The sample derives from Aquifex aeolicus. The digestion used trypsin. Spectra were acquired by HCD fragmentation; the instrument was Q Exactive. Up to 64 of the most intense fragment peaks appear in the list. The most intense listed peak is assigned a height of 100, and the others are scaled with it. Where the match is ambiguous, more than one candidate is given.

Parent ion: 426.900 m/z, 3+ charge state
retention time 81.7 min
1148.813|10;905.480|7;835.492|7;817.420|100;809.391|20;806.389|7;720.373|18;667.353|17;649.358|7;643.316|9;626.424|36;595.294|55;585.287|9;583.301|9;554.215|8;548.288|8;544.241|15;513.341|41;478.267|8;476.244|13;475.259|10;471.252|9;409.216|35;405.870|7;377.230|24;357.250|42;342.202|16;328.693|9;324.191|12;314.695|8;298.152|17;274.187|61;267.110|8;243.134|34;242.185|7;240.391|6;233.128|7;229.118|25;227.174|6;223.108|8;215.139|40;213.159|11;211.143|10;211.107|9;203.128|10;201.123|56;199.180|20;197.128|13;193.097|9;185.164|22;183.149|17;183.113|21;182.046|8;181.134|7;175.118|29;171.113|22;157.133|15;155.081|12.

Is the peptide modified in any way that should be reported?
No modification to report.

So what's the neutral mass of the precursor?
In daltons, 1277.678, from (m/z − 1.00728) × 3.

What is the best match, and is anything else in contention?
LGYKPPFSDVR [very strong]

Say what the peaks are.
171.113: b2
175.118: y1
274.187: y2
328.693: b6 2+
409.216: y7 2+
476.244: y4
544.241: internal PPFSD
583.301: y10 2+
720.373: y6
817.420: y7